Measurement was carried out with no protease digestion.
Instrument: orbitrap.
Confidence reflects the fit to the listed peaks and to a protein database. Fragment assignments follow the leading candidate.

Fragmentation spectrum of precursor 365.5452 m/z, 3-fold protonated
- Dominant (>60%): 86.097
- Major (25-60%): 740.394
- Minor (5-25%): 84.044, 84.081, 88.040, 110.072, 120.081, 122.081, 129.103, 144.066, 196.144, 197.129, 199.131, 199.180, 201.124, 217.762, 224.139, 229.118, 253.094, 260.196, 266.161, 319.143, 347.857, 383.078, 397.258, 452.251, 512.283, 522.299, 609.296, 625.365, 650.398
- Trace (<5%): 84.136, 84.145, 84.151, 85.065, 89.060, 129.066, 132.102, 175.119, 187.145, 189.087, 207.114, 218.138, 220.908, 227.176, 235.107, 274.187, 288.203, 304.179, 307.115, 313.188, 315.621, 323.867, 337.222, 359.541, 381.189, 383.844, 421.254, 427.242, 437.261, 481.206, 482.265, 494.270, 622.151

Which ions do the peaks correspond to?
y1 +L: 132.102
y2 +K: 260.196
y3 +H: 397.258
y3++: 199.131
y4 +D: 512.283
y5 +L: 625.365
y5++: 313.188
y6 +D: 740.394
y7++ +I: 427.242
b8++: 482.265
y4-H2O: 494.270
y5-H2O++: 304.179
b2-H2O: 224.139
b3-H2O: 337.222
b4-H2O: 452.251
precursor-H2O+++: 359.541
int. LI-CO: 199.180
int. ID-CO: 201.124
int. LI: 227.176
int. ID: 229.118
int. DH: 253.094
int. HK: 266.161
int. DHK: 381.189
int. DLDH: 481.206
immonium Q-NH3: 84.044
immonium K-NH3: 84.081
immonium L/I: 86.097
immonium D: 88.040
immonium H: 110.072

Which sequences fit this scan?
QLIDLDHKL 99%

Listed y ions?
y1, y2, y3, y4, y5, y6 and y7.

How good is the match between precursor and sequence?
We calculate m/z 365.5450, so the error is +0.6 ppm.

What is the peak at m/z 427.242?
That peak, m/z 427.242, is y7++: the last 7 residues (IDLDHKL), charge 2+.

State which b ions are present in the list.
b8.